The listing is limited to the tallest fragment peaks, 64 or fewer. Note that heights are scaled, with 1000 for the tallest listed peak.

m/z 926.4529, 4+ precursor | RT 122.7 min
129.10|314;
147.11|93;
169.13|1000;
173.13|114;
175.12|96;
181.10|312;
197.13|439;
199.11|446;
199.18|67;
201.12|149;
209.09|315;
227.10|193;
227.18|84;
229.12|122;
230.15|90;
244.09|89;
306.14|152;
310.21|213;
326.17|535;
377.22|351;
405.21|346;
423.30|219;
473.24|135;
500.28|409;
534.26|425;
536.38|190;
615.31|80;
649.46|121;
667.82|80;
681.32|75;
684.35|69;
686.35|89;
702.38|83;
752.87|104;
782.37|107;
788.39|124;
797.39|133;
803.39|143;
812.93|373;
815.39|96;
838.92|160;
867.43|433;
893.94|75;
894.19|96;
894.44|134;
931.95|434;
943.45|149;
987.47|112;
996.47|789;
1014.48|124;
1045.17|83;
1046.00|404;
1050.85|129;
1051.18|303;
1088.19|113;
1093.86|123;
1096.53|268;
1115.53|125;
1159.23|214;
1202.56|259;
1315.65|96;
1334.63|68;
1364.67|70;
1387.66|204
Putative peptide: EPPVEFTKPLEDQTVEEGATAVLEC[+57.0215]EVSRENAK as its M+1 isotope - 0.90
Elemental formula: C158H253N41O59S; Matched intensity: 73%; Bond coverage: 15 of 32; Protein's organism: Homo sapiens; Observed mass: 3701.782 Da (M+1 peak); Residues whose order the peaks leave open: P3-V4, F6-K8, P9-Q13, A21-V22, L23-A32
Fragment ions: y1-H2O 129.10; y1 147.11; internal-PV-CO 169.13; internal-PV 197.13; a2 199.11; y2-NH3 201.12; b2-H2O 209.09; b2 227.10; internal-VE 229.12; internal-TK 230.15; internal-DQ 244.09; b3-H2O 306.14; internal-PVE 326.17; internal-FTK 377.22; b4-H2O 405.21; internal-PVEF 473.24; b5-H2O 534.26; y11++ 667.82; b6-H2O 681.32; internal-PVEFTK 702.38; y13++ 752.87; b7-H2O 782.37; b14-H2O++ 797.39; y14++ 803.39; y15++ 838.92; y16++ 867.43; y32++++ 893.94; y32++++ M+1 894.19; y32++++ M+2 894.44; y17++ 931.95; y18-H2O++ 987.47; y18++ 996.47; y19++ 1046.00; y28+++ 1050.85; y28+++ M+1 1051.18; y29+++ 1093.86; y20++ 1096.53; y31+++ 1159.23; y11 1334.63; b12-H2O 1364.67; y25++ 1387.66

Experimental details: Source organism: Homo sapiens. The sample: method: strong cation exchange fractionation; extract: strong cation exchange peptide fraction; fraction: SCX fraction 4. Digestion was done with trypsin. Fragmented using HCD.